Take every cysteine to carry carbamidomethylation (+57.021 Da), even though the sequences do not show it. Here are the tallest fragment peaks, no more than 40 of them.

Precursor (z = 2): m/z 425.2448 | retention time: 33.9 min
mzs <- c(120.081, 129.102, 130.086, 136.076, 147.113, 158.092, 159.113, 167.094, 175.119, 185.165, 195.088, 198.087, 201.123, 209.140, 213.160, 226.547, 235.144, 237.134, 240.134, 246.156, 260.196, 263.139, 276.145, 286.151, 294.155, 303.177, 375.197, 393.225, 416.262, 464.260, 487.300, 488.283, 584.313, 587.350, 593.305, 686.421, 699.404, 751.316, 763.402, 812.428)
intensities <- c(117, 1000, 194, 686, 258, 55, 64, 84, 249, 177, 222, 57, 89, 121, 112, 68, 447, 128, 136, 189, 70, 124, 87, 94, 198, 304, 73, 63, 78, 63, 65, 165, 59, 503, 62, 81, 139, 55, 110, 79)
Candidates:
1) YVVIEAR, near certain, 99%
Precursor mass error: -0.7 ppm; Share of listed intensity explained: 37%; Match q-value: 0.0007; Organism: Fervidobacterium pennivorans
Marked peaks:
immonium Y 136.076
y(1)-NH3 158.092
y(1) 175.119
a(2) 235.144
y(2) 246.156
b(2) 263.139
y(3) 375.197
y(4) 488.283
y(5) 587.350
y(6) 686.421

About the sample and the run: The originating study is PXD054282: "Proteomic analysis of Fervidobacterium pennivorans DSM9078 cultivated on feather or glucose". The sample material stems from Fervidobacterium pennivorans DSM 9078. Sample conditions: strain: DSM 9078; genome: CP003260. The protease used was trypsin. The measurements were made on Orbitrap Exploris 480.